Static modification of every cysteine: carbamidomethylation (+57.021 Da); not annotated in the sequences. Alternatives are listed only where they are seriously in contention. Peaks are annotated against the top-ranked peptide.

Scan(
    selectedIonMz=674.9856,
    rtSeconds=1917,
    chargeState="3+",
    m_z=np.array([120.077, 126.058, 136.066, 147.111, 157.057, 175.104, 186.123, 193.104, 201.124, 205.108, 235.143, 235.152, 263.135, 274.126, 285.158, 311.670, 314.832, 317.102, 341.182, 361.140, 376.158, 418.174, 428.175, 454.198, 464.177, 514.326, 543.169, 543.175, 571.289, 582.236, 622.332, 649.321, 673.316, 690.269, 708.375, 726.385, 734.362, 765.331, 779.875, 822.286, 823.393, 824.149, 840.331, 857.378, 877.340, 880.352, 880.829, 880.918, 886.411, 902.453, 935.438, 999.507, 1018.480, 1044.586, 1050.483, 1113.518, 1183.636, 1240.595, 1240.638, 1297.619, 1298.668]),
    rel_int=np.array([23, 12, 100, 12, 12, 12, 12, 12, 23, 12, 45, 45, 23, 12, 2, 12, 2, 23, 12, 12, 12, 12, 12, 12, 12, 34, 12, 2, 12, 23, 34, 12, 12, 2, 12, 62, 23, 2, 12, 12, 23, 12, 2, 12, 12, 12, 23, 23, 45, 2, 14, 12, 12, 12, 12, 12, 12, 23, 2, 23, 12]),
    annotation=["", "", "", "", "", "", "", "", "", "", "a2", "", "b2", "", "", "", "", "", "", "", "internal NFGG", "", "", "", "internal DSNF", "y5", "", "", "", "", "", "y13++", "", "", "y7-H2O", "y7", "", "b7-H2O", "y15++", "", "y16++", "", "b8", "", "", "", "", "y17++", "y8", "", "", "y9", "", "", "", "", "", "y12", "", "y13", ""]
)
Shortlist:
#1 YVDSNFGGPSLCPDGPGKR (confidence 0.99)
Formula: C87H131N25O29S | Theoretical neutral mass: 2021.9265 Da | Mass error: +4.2 ppm | Matched intensity: 35%

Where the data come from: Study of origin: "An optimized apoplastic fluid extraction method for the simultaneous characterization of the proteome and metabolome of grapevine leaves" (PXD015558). Taxon: Vitis vinifera. Sample details: material: leaf apoplastic fluid; extract: apoplastic proteins, methanol/ammonium acetate precipitated, in-gel trypsin digest. Enzyme used for proteolysis: trypsin. The experiment used TripleTOF 6600 as its mass spectrometer.